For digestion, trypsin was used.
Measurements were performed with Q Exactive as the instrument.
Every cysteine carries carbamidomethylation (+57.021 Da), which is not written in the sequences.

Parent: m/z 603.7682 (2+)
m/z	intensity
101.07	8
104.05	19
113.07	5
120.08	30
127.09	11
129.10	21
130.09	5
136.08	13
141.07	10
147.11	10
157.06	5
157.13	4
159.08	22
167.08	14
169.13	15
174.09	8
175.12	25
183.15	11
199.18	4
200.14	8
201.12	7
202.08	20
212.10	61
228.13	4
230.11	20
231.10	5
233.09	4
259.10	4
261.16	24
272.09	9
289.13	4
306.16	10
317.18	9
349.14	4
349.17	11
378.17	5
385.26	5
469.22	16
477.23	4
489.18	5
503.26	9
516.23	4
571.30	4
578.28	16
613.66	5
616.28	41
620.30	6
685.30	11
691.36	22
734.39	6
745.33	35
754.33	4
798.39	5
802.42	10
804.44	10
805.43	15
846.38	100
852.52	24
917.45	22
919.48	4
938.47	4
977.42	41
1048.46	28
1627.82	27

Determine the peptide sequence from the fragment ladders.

Precursor m/z 603.7682 at 2+ works out to 1205.522 Da neutral mass.

Stepping through the y ions from the C-terminus, beginning from water plus a proton (19.018):
y1 175.12: +156.10 = R
y2 306.16: +131.04 = M
y3 469.22: +163.06 = Y
y4 616.28: +147.06 = F
y5 745.33: +129.05 = E
y6 846.38: +101.05 = T
y7 977.42: +131.04 = M
y8 1048.46: +71.04 = A
How far from the last y ion to MH+? 158.07 = possibly A + S, or G + T

b-ion ladder, read starting at the N-terminus, from a single proton (1.007):
b2 159.08: +158.07 = possibly A + S, or G + T
b3 230.11: +71.03 = A

Result: [gap 158.07]AMTEFYMR, incomplete where a mass is shown.

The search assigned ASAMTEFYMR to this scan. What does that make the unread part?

158.07 Da is AS, whose residues add up to 158.069.
The whole peptide comes to 1205.521 Da, against 1205.522 measured.

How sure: 0.99
What each peak is: 846.38 y6 | 212.10 b3-H2O | 977.42 y7 | 616.28 y4 | 745.33 y5 | 120.08 imm(F) | 1048.46 y8 | 175.12 y1 | 159.08 b2 | 230.11 b3 | 104.05 imm(M) | 469.22 y3 | 136.08 imm(Y) | 306.16 y2 | 141.07 b2-H2O | 231.10 internal-TE | 378.17 internal-TEF | 516.23 y8-NH3^2 | 289.13 y2-NH3 | 233.09 internal-MT